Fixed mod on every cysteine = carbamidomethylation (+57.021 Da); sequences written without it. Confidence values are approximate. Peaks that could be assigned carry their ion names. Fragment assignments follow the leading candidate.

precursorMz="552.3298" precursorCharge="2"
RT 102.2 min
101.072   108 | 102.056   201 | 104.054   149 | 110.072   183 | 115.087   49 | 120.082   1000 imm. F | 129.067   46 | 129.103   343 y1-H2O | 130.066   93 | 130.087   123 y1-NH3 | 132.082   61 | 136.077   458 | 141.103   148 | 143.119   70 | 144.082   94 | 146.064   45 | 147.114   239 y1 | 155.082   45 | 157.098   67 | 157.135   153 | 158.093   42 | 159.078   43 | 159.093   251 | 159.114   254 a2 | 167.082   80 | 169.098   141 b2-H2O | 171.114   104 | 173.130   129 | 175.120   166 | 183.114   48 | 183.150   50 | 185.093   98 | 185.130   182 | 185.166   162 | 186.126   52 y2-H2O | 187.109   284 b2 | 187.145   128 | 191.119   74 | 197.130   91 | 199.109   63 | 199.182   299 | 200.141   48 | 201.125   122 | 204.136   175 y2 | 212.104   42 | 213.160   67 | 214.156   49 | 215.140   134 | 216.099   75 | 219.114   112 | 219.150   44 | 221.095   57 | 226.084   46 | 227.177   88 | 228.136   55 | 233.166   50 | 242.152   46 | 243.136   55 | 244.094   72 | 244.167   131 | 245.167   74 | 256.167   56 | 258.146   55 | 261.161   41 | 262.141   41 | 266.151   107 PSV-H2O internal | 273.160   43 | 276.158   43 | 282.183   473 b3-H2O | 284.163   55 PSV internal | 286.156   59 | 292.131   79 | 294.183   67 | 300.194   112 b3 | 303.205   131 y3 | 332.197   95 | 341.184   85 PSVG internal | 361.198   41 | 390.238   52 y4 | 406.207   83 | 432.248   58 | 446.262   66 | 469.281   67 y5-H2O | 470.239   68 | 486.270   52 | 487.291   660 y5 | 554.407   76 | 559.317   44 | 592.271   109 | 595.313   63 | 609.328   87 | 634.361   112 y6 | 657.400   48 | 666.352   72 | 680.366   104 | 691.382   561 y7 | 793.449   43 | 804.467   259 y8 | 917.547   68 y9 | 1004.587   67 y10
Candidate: VSLIGFPSVGK
Confidence in the match: 99%
Monoisotopic mass: 1102.6386 Da | Bonds covered: 10 of 10 | Source protein: Ribosome-interacting GTPase 2 (CAALFM_C504900CA, Q5AK43) | Species: Candida albicans | Measured neutral mass: 1102.645 Da | Order not fixed by the main ion series: none

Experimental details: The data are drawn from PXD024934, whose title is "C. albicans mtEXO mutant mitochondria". Sampled organism(s): Candida albicans. The sample: material: isolated mitochondria; extract: FASP trypsin digest. The digestion used trypsin. How were the spectra acquired? On LTQ Orbitrap Elite, using HCD.